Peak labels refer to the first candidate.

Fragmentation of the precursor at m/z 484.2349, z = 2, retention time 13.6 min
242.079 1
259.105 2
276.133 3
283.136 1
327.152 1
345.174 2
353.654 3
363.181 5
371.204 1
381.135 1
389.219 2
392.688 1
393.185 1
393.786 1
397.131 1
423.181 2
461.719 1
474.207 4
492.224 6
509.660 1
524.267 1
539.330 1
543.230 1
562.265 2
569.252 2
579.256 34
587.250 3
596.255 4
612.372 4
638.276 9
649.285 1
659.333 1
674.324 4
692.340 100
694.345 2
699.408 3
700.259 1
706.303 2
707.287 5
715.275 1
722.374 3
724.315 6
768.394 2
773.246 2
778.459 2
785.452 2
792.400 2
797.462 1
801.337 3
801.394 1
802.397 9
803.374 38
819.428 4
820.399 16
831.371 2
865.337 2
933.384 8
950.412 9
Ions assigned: y3 at 363.181 | y4 at 492.224 | y5 at 579.256 | y6 at 692.340 | y7 at 820.399 | b2 at 276.133 | b3 at 389.219 | y3-H2O at 345.174 | y4-H2O at 474.207 | y6-H2O at 674.324 | y7-H2O at 802.397 | y7-NH3 at 803.374 | b2-NH3 at 259.105 | b3-H2O at 371.204
Rank 1: FQLSEESK (confidence 0.99)
Molecular formula: C42H66N10O16; Calculated monoisotopic mass: 966.4658 Da; Precursor error: -10.9 ppm; Intensity explained: 68%; Bond coverage: 5 of 7; Protein: Tom7-domain-containing protein (PDIGIT_LOCUS6543, A0A9W4XUM9); Position in protein: 2-9; Taxon: Periconia digitata; Precursor neutral mass: 966.455 Da; Stretches of unproven order: E6-K8

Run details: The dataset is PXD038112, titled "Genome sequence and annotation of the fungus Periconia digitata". organism=Periconia digitata. Experimental condition: strain: Y3 (CNCM I-4278); material: mycelium. Peptides were produced with trypsin as the protease. Mass spectrometer: timsTOF Pro.